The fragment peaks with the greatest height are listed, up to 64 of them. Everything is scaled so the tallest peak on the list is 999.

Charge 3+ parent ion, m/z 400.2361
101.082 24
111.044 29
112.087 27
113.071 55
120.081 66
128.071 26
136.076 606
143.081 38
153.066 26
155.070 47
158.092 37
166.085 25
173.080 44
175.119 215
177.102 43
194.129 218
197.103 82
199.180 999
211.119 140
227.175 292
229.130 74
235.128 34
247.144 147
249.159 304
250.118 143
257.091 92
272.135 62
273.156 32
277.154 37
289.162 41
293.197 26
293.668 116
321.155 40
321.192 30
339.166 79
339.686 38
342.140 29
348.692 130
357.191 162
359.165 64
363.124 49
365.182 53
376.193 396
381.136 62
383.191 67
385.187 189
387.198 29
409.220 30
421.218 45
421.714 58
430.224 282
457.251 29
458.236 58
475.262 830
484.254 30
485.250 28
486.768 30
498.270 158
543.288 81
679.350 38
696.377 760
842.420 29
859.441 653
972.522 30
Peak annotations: none made
Assignment: unassigned
Measured neutral mass: 1197.686 Da

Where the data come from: Taxon: Drosophila melanogaster. Peptides were generated by digestion with trypsin. For these measurements the instrument was Q Exactive and fragmentation was done by HCD.